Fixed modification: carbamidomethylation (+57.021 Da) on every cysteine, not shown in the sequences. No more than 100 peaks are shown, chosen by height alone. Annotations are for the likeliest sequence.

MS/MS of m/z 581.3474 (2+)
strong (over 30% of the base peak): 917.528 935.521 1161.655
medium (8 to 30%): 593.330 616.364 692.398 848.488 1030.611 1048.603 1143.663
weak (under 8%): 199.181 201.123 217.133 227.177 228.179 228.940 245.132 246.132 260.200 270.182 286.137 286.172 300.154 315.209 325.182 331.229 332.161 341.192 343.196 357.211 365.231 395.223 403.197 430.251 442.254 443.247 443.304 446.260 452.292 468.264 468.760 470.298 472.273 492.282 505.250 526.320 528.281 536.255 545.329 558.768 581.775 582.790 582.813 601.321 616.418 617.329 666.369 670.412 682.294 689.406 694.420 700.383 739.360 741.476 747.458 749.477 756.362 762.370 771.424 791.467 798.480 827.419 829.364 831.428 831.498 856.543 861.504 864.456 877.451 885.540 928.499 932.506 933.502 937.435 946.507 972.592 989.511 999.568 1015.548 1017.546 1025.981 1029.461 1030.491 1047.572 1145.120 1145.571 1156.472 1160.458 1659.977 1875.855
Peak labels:
m/z 199.181: a2
m/z 201.123: int. LS
m/z 227.177: b2
m/z 228.179: b2 isotope
m/z 343.196: int. SGVV
m/z 357.211: int. LSGV
m/z 468.264: y8++
m/z 470.298: b5
m/z 492.282: y3
m/z 593.330: y4
m/z 670.412: b7
m/z 692.398: y5
m/z 791.467: y6
m/z 848.488: y7
m/z 935.521: y8
m/z 1048.603: y9
Likeliest peptide: ILSGVVTK(hib)MK [60%] or ILSGVVTKMK(hib) [30%]
The site of the modification is ambiguous.

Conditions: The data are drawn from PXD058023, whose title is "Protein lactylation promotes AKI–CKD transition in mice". The sample was prepared from Mus musculus. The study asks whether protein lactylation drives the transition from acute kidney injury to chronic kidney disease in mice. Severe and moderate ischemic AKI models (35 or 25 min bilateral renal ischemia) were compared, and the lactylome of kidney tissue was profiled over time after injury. The sample: material: kidney. The peptides result from digestion with trypsin. Acquired on timsTOF Pro. Peaks come from MaxQuant's processed lists, in which most multiply charged fragments are given as 1+.